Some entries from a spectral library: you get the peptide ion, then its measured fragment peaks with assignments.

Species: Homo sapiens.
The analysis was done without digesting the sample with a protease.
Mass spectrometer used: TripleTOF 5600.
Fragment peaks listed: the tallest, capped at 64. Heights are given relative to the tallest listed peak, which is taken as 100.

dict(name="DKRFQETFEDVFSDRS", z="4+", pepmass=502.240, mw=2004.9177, peaks=[(120.0790,56.9,"Imm-F"),(129.1040,10.0),(184.1340,10.9),(203.0980,6.1),(205.1080,7.3),(227.1780,8.1),(235.1040,6.2,"int. FS"),(245.1180,7.4,"y2-NH3"),(262.1480,24.4,"y2"),(306.1370,13.2,"y5²⁺"),(349.2190,6.7),(371.2200,6.6),(377.1720,25.7,"y3"),(451.2110,5.6),(453.2290,15.4,"b7²⁺"),(464.2030,78.5,"y4"),(464.2170,68.3),(484.2070,9.0),(518.2530,7.3,"b8-NH3²⁺"),(524.2430,7.2),(593.2590,9.1,"y5-H2O"),(611.2530,6.0),(611.2640,27.6),(611.2760,98.7,"y5"),(611.2870,33.6),(611.2950,18.3),(639.7850,10.2,"b10-H2O²⁺"),(648.8030,43.6,"b10²⁺"),(675.3650,7.9,"b5"),(777.4220,5.0),(786.3910,5.0,"b6-H2O"),(799.4420,7.1),(804.4070,11.6,"b6"),(870.4010,4.9),(887.4220,18.7,"b7-H2O"),(891.3790,9.7),(905.4350,6.8),(905.4530,11.9,"b7"),(905.4760,5.1),(1024.5389,10.7),(1029.5350,6.1),(1034.4810,7.1,"b8-H2O"),(1052.5100,19.0,"b8"),(1150.5100,5.6),(1181.5490,9.2),(1181.5540,19.7,"b9"),(1181.5750,9.6),(1185.5260,5.7,"y10-NH3"),(1236.1021,5.8),(1278.5900,10.3,"b10-H2O"),(1293.7220,7.1),(1296.5460,33.9),(1296.5670,100.0),(1296.5870,5.9,"b10"),(1296.6021,30.8),(1325.4570,7.9),(1349.6560,7.3),(1367.6440,7.4),(1367.6570,6.7,"a11"),(1395.6300,8.3),(1395.6440,33.1,"b11"),(1395.6880,32.8),(1504.7729,19.1),(1607.7820,10.9)])
Posterior probability: 99%

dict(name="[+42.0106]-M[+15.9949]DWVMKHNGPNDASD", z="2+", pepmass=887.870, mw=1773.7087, peaks=[(129.1020,41.7),(136.0740,27.3),(159.0900,57.3,"Imm-W"),(190.0490,53.4),(190.0540,44.1,"b1"),(221.0770,25.4,"y2"),(221.0830,25.4),(231.1220,100.0),(231.1290,31.6),(239.1580,22.0),(241.0780,40.8,"b2-CH4SO"),(246.1520,31.1),(246.1590,25.5),(274.1120,45.0,"y3-H2O"),(274.1180,58.5),(302.1090,27.3),(302.1210,22.0),(305.0760,47.1,"b2"),(317.1610,23.1),(399.1660,39.0),(399.1780,28.4),(423.1940,23.9),(427.1590,33.3,"b3-CH4SO"),(427.1690,50.3),(463.1630,45.7,"a3"),(463.1710,24.3),(491.1510,29.3),(491.1610,43.7,"b3"),(491.1710,24.5),(503.2030,32.1),(526.2180,30.9),(590.2270,35.2,"b4"),(618.2230,22.2,"y6"),(635.2460,21.6),(667.3400,22.3),(742.3080,40.5,"b12²⁺"),(779.3580,28.8),(847.3550,24.9),(855.8590,38.7,"p-CH4SO²⁺"),(855.8690,43.5),(926.3690,31.1,"y9"),(965.4260,22.7),(968.4220,22.7,"b7-H2O"),(1036.4680,33.9,"y10-H2O"),(1054.4810,35.2,"y10"),(1054.4900,28.0),(1185.4940,48.3,"y11"),(1185.5060,41.8),(1276.5160,28.3),(1284.6150,21.8,"y12"),(1293.5630,21.9),(1356.5890,22.5),(1368.5690,21.6,"b11"),(1401.5510,23.1),(1470.6680,27.2,"y13"),(1483.6340,25.4,"b12"),(1525.7070,26.5),(1577.6370,32.5),(1585.6660,25.3,"y14"),(1667.7800,26.4),(1774.6580,31.2),(1774.7570,51.7),(1774.7770,41.6),(2567.1589,31.2)])
Posterior probability: 99%

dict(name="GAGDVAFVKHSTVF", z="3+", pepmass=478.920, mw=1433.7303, peaks=[(101.0710,24.9,"a2"),(110.0710,5.0,"Imm-H"),(116.0690,4.1),(120.0810,16.3,"Imm-F"),(129.0650,18.5,"b2"),(166.0840,8.5,"y1"),(231.1220,9.3),(244.1300,3.5),(257.2010,3.5),(265.1570,3.1,"y2"),(272.1270,5.1,"int. GDV"),(301.1190,3.2,"b4"),(308.1350,3.2),(343.1560,3.4),(343.1660,6.0,"int. AGDV"),(460.2430,3.1),(489.1410,3.5),(535.3000,6.3,"b11²⁺"),(548.2820,4.3),(553.3120,5.4),(582.3280,13.0),(590.3110,3.6,"y5"),(608.3370,3.7),(634.3700,4.6),(635.8380,3.4),(654.3330,9.7),(654.3530,5.3),(654.3620,9.3),(660.8280,3.2),(700.3750,5.4,"y6-H2O"),(718.4000,3.5,"y6"),(799.4550,8.1,"y7-H2O"),(817.4570,4.0,"y7"),(836.4500,7.3),(836.4650,3.3),(870.4700,3.5),(870.4870,5.8),(923.4920,5.9),(956.0310,13.7),(956.4320,5.4),(956.8910,6.2),(964.5470,4.2,"y8"),(987.5700,4.3),(1035.5389,12.5),(1035.5850,7.5,"y9"),(1105.5740,5.0),(1113.6060,4.4),(1134.6379,13.0,"y10"),(1141.6000,16.9),(1163.6910,5.2),(1249.6490,6.0,"y11"),(1249.6740,3.3),(1306.6780,100.0,"y12"),(1306.7120,43.2),(1306.7350,6.9),(1320.6670,9.4),(1320.6890,3.1),(1416.7560,9.5),(1434.3240,7.9),(1434.7271,70.8),(1434.7590,50.8,"p"),(1692.8879,3.3),(1710.8500,3.7),(1739.8600,14.3)])
Posterior probability: 99%